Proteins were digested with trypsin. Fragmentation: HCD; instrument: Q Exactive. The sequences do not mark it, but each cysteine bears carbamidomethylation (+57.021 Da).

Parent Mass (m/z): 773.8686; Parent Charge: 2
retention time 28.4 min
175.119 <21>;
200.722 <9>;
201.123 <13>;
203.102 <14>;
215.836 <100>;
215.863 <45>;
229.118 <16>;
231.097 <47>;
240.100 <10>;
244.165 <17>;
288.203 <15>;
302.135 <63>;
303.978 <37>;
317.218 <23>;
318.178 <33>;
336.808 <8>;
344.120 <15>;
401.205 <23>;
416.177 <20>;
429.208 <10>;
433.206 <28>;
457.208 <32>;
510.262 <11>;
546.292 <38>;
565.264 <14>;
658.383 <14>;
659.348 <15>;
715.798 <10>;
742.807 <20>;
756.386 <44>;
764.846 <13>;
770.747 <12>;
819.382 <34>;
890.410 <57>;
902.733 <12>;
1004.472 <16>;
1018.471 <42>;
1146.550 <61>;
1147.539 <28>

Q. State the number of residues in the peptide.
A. Its length is 13 residues.

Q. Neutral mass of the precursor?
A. 1545.723 Da, found by subtracting 1.00728 from the m/z and multiplying the difference by 2.

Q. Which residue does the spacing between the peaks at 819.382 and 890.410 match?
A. The distance between the peaks is 71.028, which fits the residue mass of alanine (A), 71.037.

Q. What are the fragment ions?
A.
y1 175.119
a2 203.102
b2 231.097
y2 288.203
b3 302.135
b4 401.205
y9-NH3++ 565.264
y5 659.348
y6 819.382
y7 890.410
y8 1018.471
y9 1146.550

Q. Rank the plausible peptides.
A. TEAVQQACNQELR
Assignment confidence: high

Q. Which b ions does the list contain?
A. b2, b3 and b4.

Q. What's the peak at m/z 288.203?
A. The peak at m/z 288.203 is y2: the last 2 residues (LR), charge 1+.